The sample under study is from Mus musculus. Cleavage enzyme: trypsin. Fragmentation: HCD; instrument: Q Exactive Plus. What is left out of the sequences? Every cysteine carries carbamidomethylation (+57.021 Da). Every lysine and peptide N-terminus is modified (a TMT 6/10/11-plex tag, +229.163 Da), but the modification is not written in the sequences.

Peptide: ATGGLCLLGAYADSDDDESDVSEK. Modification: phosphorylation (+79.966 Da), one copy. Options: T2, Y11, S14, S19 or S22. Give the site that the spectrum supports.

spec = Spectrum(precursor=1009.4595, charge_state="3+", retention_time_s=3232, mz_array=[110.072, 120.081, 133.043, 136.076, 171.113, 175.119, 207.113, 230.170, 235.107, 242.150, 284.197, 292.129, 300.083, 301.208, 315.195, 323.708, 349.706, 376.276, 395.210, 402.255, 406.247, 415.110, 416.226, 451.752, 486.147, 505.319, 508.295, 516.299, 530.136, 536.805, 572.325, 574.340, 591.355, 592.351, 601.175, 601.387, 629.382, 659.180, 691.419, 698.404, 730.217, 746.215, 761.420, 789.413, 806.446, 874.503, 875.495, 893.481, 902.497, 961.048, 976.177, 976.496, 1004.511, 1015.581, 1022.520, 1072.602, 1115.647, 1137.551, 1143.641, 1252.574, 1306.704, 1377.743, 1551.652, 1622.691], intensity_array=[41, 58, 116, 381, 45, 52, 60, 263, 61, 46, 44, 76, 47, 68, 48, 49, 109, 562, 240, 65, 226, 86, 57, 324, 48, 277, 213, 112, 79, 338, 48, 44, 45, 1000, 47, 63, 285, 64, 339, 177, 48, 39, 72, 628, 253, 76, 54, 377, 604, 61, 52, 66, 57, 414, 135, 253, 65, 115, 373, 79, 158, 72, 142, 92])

The assignment to S14 agrees with b(11) at 1306.704 and b(12) at 1377.743, while the assignment to Y11 does not. A modification at S14 accounts for y(6) at 893.481, y(7) at 1022.520 and y(8) at 1137.551, whereas one at S19 does not. Agreement with y(3) at 592.351, y(4) at 691.419 and y(6) at 893.481 is found for S14 but not for S22. ATGGLCLLGAYADS[Phospho]DDDESDVSEK, with S14 as the site.

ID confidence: 0.99
Interpreted peaks:
| m/z | ion |
|---|---|
| 133.043 | immonium C(cam) |
| 136.076 | immonium Y |
| 171.113 | int. GL |
| 207.113 | int. AY-CO |
| 230.170 | intact tag |
| 235.107 | int. AY |
| 242.150 | int. LGA |
| 284.197 | int. LLG |
| 292.129 | int. GAY |
| 301.208 | b(1) |
| 376.276 | y(1) |
| 395.210 | y(5)-NH3++ |
| 402.255 | b(2) |
| 505.319 | y(2) |
| 516.299 | b(4) |
| 574.340 | y(3)-H2O |
| 592.351 | y(3) |
| 601.387 | a(5) |
| 629.382 | b(5) |
| 691.419 | y(4) |
| 761.420 | a(6) |
| 789.413 | b(6) |
| 806.446 | y(5) |
| 874.503 | a(7) |
| 893.481 | y(6) |
| 902.497 | b(7) |
| 1004.511 | y(7)-H2O |
| 1015.581 | b(8) |
| 1022.520 | y(7) |
| 1072.602 | b(9) |
| 1115.647 | a(10) |
| 1137.551 | y(8) |
| 1143.641 | b(10) |
| 1252.574 | y(9) |
| 1306.704 | b(11) |
| 1377.743 | b(12) |
| 1551.652 | y(12)-H3PO4 |
| 1622.691 | y(13)-H3PO4 |